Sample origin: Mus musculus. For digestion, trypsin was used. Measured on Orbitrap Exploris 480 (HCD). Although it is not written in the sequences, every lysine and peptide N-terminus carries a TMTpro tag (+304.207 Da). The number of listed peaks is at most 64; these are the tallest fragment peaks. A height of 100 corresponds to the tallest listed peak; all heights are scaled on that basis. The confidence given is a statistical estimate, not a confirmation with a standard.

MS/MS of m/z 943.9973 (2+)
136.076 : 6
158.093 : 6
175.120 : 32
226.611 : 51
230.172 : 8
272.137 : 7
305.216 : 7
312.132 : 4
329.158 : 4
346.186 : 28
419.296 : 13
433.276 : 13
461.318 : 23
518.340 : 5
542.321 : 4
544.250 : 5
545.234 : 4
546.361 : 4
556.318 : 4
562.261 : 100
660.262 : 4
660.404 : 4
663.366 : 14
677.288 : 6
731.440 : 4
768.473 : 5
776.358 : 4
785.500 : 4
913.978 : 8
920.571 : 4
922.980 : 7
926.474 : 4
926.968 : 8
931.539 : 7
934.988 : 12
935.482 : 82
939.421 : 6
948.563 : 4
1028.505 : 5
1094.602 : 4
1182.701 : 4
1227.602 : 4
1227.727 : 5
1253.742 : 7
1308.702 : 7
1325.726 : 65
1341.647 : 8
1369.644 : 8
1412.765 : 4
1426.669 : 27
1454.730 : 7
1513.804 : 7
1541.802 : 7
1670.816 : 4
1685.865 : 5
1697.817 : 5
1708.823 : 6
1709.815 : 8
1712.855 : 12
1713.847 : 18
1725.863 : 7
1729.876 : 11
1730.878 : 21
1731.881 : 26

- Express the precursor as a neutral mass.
  (m/z − 1.00728) × 2 = 1885.980 Da.

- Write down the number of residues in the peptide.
  The peptide has 14 residues.

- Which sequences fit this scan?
  1) RGPGLYYVDSEGNR (confidence 99%)

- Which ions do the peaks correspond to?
  175.120 -> y1; 346.186 -> y3; 562.261 -> y5; 677.288 -> y6; 776.358 -> y7; 939.421 -> y8; 1369.644 -> y12; 1426.669 -> y13; 461.318 -> b1; 518.340 -> b2; 785.500 -> b5; 948.563 -> b6; 556.318 -> b7²⁺; 1325.726 -> b9; 663.366 -> b9²⁺; 1412.765 -> b10; 1541.802 -> b11; 1712.855 -> b13; 158.093 -> y1-NH3; 272.137 -> y2-NH3; 329.158 -> y3-NH3; 544.250 -> y5-H2O; 545.234 -> y5-NH3; 660.262 -> y6-NH3; 768.473 -> b5-NH3; 931.539 -> b6-NH3; 1094.602 -> b7-NH3; 1308.702 -> b9-NH3; 920.571 -> a6; 1513.804 -> a11; 934.988 -> prec-H2O²⁺; 935.482 -> prec-NH3²⁺; 136.076 -> Y immonium; 305.216 -> tag ion; 1713.847 -> b13 isotope

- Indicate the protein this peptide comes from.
  Proteasome subunit beta type-5 (Psmb5, O55234), residues 166 to 179.

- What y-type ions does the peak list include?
  y1, y3, y5, y6, y7, y8, y12 and y13.